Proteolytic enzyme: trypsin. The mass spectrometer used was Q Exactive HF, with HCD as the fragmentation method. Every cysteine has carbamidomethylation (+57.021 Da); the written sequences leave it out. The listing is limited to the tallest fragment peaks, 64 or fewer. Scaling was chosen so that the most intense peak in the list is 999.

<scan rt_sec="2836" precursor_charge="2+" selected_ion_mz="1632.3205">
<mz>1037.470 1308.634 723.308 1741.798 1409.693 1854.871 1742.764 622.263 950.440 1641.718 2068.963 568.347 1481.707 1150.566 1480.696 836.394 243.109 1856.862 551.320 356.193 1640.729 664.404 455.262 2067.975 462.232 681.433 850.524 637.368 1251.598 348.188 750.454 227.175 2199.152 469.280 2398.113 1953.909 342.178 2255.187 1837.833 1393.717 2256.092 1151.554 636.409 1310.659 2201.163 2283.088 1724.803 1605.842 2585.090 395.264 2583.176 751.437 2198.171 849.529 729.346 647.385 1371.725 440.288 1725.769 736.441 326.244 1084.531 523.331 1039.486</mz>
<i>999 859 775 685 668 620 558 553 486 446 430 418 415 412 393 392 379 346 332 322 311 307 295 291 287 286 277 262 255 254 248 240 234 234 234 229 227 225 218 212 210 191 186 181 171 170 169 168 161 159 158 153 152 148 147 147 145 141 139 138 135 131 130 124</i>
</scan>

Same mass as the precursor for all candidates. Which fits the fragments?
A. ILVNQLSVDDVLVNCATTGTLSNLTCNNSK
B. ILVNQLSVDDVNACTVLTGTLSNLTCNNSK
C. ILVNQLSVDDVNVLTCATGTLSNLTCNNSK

C, namely ILVNQLSVDDVNVLTCATGTLSNLTCNNSK. Looking at matched b and y ions, we get 19 for A, 19 for B and 23 for C.

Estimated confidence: 0.99
Ions assigned: y9 at 1037.470, y12 at 1308.634, y6 at 723.308, y16 at 1741.798, y13 at 1409.693, y17 at 1854.871, y5 at 622.263, y8 at 950.440, y19 isotope at 2068.963, b5 at 568.347, y14 isotope at 1481.707, y10 at 1150.566, y14 at 1480.696, y7 at 836.394, internal NQ at 243.109, b5-NH3 at 551.320, internal NQL at 356.193, y15 at 1640.729, b6-NH3 at 664.404, internal LVNQ at 455.262, y19 at 2067.975, y4 at 462.232, b6 at 681.433, y11 at 1251.598, y3 at 348.188, b7-H2O at 750.454, b2 at 227.175, y18 at 1953.909, internal VNQ at 342.178, y17-NH3 at 1837.833, y24 at 2583.176, b7-NH3 at 751.437, b8-H2O at 849.529, b4 at 440.288, b3 at 326.244